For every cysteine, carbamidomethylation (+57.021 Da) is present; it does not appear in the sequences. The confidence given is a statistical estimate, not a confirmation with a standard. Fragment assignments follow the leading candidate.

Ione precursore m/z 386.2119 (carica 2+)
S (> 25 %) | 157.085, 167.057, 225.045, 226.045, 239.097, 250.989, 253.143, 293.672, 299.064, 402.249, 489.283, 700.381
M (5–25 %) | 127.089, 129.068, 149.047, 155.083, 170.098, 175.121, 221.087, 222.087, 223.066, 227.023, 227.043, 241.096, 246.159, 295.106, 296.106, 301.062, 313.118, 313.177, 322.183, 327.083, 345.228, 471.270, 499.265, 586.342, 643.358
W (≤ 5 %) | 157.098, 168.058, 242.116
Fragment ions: 175.121 = y(1)+; 246.159 = y(2)+; 345.228 = y(3)+; 402.249 = y(4)+; 489.283 = y(5)+; 586.342 = y(6)+; 293.672 = y(6)++; 643.358 = y(7)+; 322.183 = y(7)++; 700.381 = y(8)+; 129.068 = b(2)+; 471.270 = y(5)-H2O+; 313.177 = y(7)-H2O++; 242.116 = int GPS
Leading candidate: AGGPSGVAR, 0.99
Mods: none
Molecular formula: C31H54N12O11
Precursor mass error: +7.4 ppm
Backbone bonds with an ion: 8 of 8
Protein match: Docking protein 3 (DOK3, Q7L591)
Protein positions: 90-98
Neutral mass: 770.409 Da

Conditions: Sample: Homo sapiens. Which fragmentation method? HCD.